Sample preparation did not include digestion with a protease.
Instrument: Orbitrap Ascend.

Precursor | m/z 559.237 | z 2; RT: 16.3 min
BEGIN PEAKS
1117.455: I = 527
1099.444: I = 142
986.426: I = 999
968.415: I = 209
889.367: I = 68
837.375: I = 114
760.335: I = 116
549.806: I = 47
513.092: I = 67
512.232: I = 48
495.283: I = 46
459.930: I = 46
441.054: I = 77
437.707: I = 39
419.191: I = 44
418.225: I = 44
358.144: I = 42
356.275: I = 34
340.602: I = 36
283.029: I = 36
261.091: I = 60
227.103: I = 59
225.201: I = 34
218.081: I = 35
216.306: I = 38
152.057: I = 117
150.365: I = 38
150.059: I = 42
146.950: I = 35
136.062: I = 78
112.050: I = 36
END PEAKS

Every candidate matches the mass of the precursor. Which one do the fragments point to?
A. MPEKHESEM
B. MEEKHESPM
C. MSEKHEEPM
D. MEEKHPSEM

A fits best.

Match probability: 0.99
Identified fragments: 986.426 [y8] | 968.415 [b8] | 760.335 [y6] | 889.367 [y7] | 261.091 [y2-18] | 227.103 [internal PE] | 150.059 [y1] | 358.144 [b3]